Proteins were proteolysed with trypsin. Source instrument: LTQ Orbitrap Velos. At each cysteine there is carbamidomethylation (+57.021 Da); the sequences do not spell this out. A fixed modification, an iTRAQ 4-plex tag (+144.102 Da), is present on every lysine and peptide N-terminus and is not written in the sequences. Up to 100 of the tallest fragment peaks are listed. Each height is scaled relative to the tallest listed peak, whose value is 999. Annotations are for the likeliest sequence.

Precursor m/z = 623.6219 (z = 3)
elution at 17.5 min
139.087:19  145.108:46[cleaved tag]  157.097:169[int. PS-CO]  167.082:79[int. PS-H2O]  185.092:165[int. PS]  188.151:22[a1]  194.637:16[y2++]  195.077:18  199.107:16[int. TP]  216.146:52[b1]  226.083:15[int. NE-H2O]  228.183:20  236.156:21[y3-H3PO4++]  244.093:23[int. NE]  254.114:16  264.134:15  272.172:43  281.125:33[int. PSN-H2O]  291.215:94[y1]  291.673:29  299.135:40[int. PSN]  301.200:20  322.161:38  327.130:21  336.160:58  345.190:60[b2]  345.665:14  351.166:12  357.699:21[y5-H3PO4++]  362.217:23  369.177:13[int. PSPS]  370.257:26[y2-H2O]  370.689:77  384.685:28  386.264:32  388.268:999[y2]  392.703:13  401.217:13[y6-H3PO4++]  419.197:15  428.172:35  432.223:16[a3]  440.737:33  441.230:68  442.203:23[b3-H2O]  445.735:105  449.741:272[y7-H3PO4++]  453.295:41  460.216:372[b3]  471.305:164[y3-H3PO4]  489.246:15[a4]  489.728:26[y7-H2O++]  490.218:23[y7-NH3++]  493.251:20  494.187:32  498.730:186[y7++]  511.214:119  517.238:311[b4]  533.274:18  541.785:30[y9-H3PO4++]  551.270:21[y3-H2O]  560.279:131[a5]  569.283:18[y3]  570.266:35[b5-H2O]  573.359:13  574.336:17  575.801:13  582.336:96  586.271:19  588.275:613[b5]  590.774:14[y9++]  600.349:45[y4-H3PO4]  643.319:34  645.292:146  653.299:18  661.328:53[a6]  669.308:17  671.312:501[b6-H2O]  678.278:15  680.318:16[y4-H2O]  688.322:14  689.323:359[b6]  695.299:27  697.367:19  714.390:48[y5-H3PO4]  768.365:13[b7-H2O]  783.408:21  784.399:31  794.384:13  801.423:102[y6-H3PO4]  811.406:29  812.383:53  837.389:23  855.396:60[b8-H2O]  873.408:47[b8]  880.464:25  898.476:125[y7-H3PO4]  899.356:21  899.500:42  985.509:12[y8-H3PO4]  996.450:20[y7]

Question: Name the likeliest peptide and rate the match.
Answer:
1) AEDGATPSPSNET[Phospho]PK (prob. 99%)

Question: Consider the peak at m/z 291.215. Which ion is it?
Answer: m/z 291.215 is identified as y1, representing the last residue (K), charge 1+.

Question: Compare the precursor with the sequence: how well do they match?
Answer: theoretical_mz=623.6221; error=-0.3 ppm.

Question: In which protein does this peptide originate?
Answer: Myristoylated alanine-rich C-kinase substrate (MARCKS, P29966), residues 138 to 152.